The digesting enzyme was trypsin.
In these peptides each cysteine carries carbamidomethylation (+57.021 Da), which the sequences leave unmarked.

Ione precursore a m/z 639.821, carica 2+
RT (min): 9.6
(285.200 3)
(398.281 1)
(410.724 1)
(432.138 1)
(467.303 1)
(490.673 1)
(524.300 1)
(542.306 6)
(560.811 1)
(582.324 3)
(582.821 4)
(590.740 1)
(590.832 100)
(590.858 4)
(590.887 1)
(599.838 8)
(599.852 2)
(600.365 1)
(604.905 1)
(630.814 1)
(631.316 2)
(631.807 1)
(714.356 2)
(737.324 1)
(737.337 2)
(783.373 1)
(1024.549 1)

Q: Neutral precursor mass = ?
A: Multiplying (m/z − 1.00728) by 2 gives a neutral mass of 1277.627 Da.

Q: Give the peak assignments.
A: 542.306: y5, 714.356: y7, 285.200: b2, 737.337: b6, 783.373: y8-H3PO4, 1024.549: y10-H3PO4, 467.303: b4-H3PO4, 590.832: precursor-H3PO4²⁺, 630.814: precursor-H2O²⁺, 631.316: precursor-NH3²⁺

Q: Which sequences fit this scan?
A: RKLS(+79.97)GDQPAAR
ID confidence: very high

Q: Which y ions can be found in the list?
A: y5 and y7.